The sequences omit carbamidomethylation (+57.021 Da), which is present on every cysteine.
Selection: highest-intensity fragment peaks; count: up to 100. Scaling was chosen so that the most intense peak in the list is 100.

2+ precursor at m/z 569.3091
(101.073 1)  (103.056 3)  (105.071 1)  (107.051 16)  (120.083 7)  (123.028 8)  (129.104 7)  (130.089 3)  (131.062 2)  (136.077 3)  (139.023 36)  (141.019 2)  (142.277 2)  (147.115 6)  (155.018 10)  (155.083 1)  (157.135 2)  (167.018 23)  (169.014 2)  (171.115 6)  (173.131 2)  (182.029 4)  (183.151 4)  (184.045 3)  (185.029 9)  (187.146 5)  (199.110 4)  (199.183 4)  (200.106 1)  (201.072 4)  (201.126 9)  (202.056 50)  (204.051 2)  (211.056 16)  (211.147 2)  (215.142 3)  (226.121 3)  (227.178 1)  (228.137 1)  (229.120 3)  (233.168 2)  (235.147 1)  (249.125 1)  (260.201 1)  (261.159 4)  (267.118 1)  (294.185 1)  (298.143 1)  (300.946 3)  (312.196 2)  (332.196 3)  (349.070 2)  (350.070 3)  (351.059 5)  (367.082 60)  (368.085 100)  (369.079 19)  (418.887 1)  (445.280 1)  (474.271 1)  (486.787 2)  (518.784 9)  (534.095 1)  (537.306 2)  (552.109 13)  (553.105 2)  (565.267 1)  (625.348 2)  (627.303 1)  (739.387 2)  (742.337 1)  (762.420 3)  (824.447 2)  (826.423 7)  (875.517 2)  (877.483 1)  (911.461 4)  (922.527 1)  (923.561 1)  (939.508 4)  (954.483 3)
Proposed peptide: TPLSM[+15.9949]FLANK [toss-up] or TPLSMYLANK [long shot]
Observed mass: 1136.604 Da
Peak labels (top candidate):
147.115,y(1)+ +K
261.159,y(2)+ +N
332.196,y(3)+ +A
445.280,y(4)+ +L
739.387,y(6)+ +M[+15.9949]F
826.423,y(7)+ +S
939.508,y(8)+ +L
518.784,y(9)++ +P
199.110,b(2)+ +TP
312.196,b(3)+ +L
129.104,y(1)-H2O+
130.089,y(1)-NH3+
762.420,y(7)-CH4SO+
486.787,y(9)-CH4SO++
294.185,b(3)-H2O+
171.115,a(2)+
537.306,precursor-CH4SO++
120.083,imm(F)

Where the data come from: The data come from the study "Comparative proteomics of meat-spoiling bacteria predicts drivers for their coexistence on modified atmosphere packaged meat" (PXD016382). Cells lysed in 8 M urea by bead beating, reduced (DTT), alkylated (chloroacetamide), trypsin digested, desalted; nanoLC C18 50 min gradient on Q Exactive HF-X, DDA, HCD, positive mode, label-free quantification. Recorded for this sample: material: bacterial cells; medium: meat simulation medium; time: exponential growth phase. Proteins were cut into peptides with trypsin. The peptide ions were fragmented by HCD; the mass spectrometer was Q Exactive HF-X.